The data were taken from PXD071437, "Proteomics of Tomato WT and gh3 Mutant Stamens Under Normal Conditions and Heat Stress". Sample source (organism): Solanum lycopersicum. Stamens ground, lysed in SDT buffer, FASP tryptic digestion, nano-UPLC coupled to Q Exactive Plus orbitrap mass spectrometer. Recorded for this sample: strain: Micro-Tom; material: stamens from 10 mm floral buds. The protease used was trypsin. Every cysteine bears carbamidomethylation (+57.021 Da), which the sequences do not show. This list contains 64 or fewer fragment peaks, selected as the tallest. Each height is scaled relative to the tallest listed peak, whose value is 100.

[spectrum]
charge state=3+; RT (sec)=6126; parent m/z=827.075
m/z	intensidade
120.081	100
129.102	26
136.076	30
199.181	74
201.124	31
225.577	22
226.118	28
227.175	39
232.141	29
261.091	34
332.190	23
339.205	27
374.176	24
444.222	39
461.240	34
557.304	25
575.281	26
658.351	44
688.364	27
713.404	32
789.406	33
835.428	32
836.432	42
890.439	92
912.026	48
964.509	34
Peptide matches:
1. LIMELIGTPSEAEMEFLNENAK [0.45]
2. LLMELIGTPSEAEMEFLNENAK [0.45]
Ion assignments, taking the likeliest candidate:
- y3, 332.19
- y4, 461.24
- y5, 575.28
- y6, 688.36
- y7, 835.43
- b2, 227.18
- y1-H2O, 129.10
- y2-NH3, 201.12
- a2, 199.18
- IME internal, 374.18
- imm F, 120.08